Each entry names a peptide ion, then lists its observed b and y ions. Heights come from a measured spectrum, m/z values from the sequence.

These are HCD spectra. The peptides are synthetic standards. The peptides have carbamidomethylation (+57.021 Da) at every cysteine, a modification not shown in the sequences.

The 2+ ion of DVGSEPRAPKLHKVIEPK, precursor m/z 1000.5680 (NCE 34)
* 878.989=999 b16^2
* 244.166=656 y2
* 708.391=539 b13^2
* 757.926=463 b14^2
* 814.468=424 b15^2
* 488.199=388 b5
* 644.344=236 b12^2
* 756.972=215 y13^2
* 943.055=165 y17^2
* 1150.621=126 b11
* 585.361=95 y5
* 147.113=87 y1
* 486.292=79 y4
* 215.103=57 b2

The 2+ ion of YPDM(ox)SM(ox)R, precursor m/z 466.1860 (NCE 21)
* 384.654=999 y6^2
* 671.249=156 y5
* 768.302=114 y6
* 261.123=69 b2
* 376.150=37 b3
* 336.128=37 y5^2
* 556.222=30 y4
* 409.186=27 y3
* 175.119=12 y1
* 523.186=9 b4
* 757.253=6 b6
* 322.154=5 y2
* 610.218=3 b5

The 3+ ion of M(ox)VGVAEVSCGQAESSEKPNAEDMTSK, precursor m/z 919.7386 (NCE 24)
* 1178.007=999 y22^2
* 1256.052=795 y24^2
* 1142.489=486 y21^2
* 1028.433=426 y19^2
* 247.111=417 b2
* 403.201=310 b4
* 304.133=252 b3
* 1077.968=220 y20^2
* 904.902=130 y17^2
* 474.238=124 b5
* 984.917=102 y18^2
* 702.349=98 b7
* 992.435=80 y9
* 1227.542=76 y23^2